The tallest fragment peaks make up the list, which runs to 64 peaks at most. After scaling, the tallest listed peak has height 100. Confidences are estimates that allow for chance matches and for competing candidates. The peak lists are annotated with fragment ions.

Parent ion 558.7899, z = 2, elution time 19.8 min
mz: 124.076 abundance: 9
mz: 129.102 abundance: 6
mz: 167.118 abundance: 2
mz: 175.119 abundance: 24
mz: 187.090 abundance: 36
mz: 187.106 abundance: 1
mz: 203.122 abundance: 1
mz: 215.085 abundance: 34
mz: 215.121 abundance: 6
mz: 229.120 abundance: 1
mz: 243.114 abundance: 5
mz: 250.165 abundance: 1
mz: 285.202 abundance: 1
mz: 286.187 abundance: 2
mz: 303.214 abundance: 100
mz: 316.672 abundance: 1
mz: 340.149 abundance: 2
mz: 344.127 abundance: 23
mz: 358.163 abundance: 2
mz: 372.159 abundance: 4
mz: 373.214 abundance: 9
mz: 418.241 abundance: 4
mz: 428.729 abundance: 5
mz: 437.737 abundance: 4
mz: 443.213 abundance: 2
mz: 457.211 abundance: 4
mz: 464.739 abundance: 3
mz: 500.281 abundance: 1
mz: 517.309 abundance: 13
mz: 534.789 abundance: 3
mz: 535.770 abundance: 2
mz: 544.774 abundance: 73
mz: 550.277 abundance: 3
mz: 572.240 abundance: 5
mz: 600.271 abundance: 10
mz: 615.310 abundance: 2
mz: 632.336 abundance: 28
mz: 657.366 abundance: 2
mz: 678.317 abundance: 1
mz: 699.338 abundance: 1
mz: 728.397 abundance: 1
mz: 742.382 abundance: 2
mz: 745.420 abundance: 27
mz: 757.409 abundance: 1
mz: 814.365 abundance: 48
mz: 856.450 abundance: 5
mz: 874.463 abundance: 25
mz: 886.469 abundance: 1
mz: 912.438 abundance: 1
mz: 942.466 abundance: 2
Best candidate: unknown

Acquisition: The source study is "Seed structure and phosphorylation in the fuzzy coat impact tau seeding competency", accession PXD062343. Species sampled: Homo sapiens. Experimental condition: treatment: GSK3 beta + SAPK4 (MAPK13) + CK1 delta kinases. The digest was prepared with trypsin. Note that the data were acquired on Orbitrap Exploris 480 with HCD fragmentation.